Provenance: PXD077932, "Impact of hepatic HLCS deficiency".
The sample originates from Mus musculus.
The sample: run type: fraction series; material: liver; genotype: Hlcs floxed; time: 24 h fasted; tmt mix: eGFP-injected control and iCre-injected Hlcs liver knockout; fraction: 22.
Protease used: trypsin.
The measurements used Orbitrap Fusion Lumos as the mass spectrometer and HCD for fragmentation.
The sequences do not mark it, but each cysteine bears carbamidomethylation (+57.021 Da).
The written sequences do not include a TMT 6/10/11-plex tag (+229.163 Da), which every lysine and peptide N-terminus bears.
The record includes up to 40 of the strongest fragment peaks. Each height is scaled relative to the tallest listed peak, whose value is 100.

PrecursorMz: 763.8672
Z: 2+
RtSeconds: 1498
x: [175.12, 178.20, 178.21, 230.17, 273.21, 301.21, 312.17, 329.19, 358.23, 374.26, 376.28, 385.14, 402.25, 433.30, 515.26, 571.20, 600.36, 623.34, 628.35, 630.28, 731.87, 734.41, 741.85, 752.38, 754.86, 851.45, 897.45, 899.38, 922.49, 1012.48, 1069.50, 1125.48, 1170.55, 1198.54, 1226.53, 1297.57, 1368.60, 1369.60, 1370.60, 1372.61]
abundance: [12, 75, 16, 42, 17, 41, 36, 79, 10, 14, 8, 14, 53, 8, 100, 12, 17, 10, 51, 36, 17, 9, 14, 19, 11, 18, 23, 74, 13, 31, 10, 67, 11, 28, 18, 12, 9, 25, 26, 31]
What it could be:
* ATPEPGDDGEPGR (0.99)
Modified residues: only the fixed ones
Calculated monoisotopic mass: 1525.7212 Da
Share of listed intensity explained: 71%
Cleavages seen: 8 of 12
Residues whose order the peaks leave open: P3-E4, P5-D7, P11-G12
Matched peaks:
175.12: y1
329.19: y3
515.26: y5
630.28: y6
899.38: y9
1125.48: y11
1226.53: y12
301.21: b1
402.25: b2
628.35: b4
897.45: b7
1012.48: b8
1069.50: b9
1198.54: b10
312.17: y3-NH3
273.21: a1
374.26: a2
600.36: a4
1170.55: a10
754.86: p-H2O²⁺
385.14: int. PGDD
571.20: int. PGDDGE
230.17: whole tag